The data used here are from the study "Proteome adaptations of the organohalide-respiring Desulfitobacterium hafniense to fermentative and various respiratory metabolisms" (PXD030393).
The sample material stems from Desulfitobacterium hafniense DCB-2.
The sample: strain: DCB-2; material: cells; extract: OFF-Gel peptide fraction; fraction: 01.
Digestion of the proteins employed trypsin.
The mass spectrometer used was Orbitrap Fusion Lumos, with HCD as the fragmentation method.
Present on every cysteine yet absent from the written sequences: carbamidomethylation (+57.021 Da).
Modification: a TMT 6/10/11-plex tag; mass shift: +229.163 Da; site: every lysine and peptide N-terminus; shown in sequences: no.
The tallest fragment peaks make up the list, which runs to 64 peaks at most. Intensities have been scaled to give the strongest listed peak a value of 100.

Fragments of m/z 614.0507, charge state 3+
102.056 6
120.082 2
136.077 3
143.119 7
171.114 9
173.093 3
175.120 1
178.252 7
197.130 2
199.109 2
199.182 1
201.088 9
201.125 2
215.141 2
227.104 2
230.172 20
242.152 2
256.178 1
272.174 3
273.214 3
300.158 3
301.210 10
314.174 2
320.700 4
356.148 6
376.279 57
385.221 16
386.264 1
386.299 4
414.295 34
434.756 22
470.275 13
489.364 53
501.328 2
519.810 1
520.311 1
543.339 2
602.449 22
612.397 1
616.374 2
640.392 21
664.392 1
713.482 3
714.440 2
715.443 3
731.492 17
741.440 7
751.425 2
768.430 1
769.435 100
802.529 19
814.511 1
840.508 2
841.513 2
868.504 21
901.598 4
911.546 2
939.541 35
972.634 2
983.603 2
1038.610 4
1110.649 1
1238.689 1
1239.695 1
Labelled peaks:
- y1 +K, 376.279
- y2 +I, 489.364
- y3 +L, 602.449
- y4 +E, 731.492
- y5 +A, 802.529
- y6 +V, 901.598
- y7 +A, 972.634
- b1 +A, 301.210
- b2 +L, 414.295
- b4 +PE, 640.392
- b5 +E, 769.435
- b6 +V, 868.504
- b7 +A, 939.541
- b8 +V, 1038.610
- b10 +AE, 1238.689
- y4-H2O, 713.482
- b5-H2O, 751.425
- a1, 273.214
- a2, 386.299
- a4, 612.397
- a5, 741.440
- a6, 840.508
- a7, 911.546
- int(VA-CO), 143.119
- int(VA), 171.114
- int(AE-CO), 173.093
- int(PE-CO), 199.109
- int(AE), 201.088
- int(PE), 227.104
- int(AVA), 242.152
- int(EVA), 300.158
- int(AEL), 314.174
- int(PEE), 356.148
- immonium E, 102.056
- whole tag, 230.172
- b10 M+1, 1239.695
Top hit: ALPEEVAVAELIK - very strong, 99%
PTMs: only the fixed ones; Formula: C79[13C]8H148N16[15N]2O24; Precursor error: +9.8 ppm; Explained intensity: 83%; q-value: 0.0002; Precursor neutral mass: 1839.130 Da